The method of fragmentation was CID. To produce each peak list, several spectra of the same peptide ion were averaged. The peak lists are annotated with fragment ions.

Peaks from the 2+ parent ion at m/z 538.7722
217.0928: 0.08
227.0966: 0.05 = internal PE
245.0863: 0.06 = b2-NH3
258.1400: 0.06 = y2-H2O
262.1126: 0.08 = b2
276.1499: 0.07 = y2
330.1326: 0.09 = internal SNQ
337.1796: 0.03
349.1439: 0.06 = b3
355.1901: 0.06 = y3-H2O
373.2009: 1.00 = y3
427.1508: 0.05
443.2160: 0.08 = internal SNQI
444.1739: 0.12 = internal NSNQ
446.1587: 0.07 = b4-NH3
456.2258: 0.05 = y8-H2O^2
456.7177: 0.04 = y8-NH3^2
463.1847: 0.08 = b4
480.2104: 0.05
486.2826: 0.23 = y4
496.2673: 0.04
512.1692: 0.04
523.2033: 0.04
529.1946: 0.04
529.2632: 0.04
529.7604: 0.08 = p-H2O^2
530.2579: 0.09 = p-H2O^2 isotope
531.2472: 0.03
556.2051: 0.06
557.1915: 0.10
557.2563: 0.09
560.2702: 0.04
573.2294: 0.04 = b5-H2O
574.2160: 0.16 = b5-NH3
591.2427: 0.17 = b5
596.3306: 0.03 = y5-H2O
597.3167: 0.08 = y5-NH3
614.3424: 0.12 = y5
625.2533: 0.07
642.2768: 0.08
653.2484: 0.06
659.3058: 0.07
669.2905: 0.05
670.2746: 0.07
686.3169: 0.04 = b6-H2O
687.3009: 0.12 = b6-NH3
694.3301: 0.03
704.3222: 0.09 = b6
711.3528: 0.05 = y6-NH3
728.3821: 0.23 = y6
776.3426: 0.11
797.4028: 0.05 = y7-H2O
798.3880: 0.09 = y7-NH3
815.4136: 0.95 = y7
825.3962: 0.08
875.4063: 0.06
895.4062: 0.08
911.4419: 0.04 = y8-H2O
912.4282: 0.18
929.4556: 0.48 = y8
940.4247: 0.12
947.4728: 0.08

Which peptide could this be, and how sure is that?
FNSNQIPEK - confident, 99%

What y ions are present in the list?
y2, y3, y4, y5, y6, y7 and y8.

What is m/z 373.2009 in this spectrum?
What appears at m/z 373.2009 is y3, namely the last 3 residues (PEK), charge 1+.

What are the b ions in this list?
b2, b3, b4, b5 and b6.